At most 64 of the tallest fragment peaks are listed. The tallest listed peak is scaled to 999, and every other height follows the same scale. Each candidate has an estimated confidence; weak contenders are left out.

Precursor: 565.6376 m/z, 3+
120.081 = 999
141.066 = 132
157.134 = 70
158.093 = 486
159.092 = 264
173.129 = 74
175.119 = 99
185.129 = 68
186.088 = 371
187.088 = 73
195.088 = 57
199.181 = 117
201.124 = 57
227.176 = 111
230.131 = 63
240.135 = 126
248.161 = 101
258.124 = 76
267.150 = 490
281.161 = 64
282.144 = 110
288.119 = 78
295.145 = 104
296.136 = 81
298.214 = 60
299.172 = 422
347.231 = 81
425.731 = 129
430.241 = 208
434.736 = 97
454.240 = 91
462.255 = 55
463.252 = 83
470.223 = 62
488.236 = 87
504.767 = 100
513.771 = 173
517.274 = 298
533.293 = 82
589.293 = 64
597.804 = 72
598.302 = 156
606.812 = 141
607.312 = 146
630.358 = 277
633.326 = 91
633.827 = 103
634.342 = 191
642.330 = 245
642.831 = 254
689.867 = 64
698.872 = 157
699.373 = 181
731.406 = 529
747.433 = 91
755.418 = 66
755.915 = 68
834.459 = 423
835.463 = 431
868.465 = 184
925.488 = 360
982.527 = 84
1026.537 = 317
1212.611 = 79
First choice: NALLAWTGHTLSPSAR, very strong, 99%
Modified residues: none
Chemical formula: C75H119N23O22
Share of listed intensity explained: 64%
Cleavages seen: 12 of 15
Protein: Altered inheritance of mitochondria protein 24, mitochondrial (FUG_LOCUS356327, A0A2H3G1E1)
Organism: Gibberella zeae
Observed mass: 1693.891 Da
Ions assigned: AL-CO internal 157.13; a(2) 158.09; imm(W) 159.09; LS-CO internal 173.13; y(1) 175.12; AL internal 185.13; b(2) 186.09; GH internal 195.09; LL-CO internal 199.18; LS internal 201.12; LL internal 227.18; AW-CO internal 230.13; AW internal 258.12; b(3)-H2O 281.16; b(3)-NH3 282.14; TGH internal 296.14; ALL internal 298.21; b(3) 299.17; y(8)-H2O++ 425.73; y(4) 430.24; y(8)++ 434.74; y(9)-H2O++ 454.24; y(9)++ 463.25; y(10)-H2O++ 504.77; y(10)++ 513.77; y(5) 517.27; y(11)-H2O++ 597.80; y(11)-NH3++ 598.30; y(11)++ 606.81; y(11)++ isotope 607.31; y(6) 630.36; y(12)++ 642.33; y(12)++ isotope 642.83; y(13)-H2O++ 689.87; y(13)++ 698.87; y(13)++ isotope 699.37; y(7) 731.41; y(14)++ 755.42; y(14)++ isotope 755.92; y(8) 868.47; y(9) 925.49; y(10) 1026.54; y(11) 1212.61

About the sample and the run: Material from Fusarium graminearum was analysed. Sample conditions: extract: stress granule-enriched fraction. The peptides result from digestion with trypsin. The instrument in this experiment was Q Exactive.